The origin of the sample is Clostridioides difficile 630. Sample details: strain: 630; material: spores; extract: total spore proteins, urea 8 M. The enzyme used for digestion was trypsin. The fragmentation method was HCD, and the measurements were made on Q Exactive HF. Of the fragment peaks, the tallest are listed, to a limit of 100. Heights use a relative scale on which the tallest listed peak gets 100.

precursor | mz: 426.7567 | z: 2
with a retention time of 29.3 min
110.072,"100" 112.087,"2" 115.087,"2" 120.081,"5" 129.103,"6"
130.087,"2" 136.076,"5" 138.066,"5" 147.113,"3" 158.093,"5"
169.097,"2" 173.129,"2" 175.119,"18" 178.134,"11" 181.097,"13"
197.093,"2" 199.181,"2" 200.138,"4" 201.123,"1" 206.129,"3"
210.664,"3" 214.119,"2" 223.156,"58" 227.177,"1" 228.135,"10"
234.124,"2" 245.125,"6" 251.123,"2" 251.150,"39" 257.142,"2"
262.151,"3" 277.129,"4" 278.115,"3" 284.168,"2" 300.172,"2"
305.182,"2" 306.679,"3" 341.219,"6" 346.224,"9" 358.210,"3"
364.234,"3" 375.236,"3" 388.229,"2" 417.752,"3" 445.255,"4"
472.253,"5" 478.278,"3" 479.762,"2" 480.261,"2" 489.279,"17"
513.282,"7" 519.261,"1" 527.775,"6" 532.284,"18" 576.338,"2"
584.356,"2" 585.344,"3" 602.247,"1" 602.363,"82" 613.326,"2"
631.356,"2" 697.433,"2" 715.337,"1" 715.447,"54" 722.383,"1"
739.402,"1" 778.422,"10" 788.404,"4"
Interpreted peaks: 175.12 y1; 262.15 y2; 375.24 y3; 489.28 y4; 602.36 y5; 715.45 y6; 251.15 b2; 364.23 b3; 478.28 b4; 158.09 y1-NH3; 245.13 y2-NH3; 358.21 y3-NH3; 472.25 y4-NH3; 584.36 y5-H2O; 697.43 y6-H2O; 346.22 b3-H2O; 223.16 a2; 417.75 precursor-H2O++; 173.13 internal IS-CO; 199.18 internal LI-CO; 200.14 internal IN-CO; 201.12 internal IS; 227.18 internal LI; 228.14 internal IN; 341.22 internal LIN; 110.07 immonium H; 112.09 immonium R-NH3
Leading candidate: HLINISR, probability 99%
Mods: none
Molecular formula: C37H65N13O10
Monoisotopic mass: 851.4977 Da
Precursor error: +1.3 ppm
Share of listed intensity explained: 74%
Bonds covered: 6 of 6
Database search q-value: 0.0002
Protein's organism: Clostridioides difficile
Stretches of unproven order: none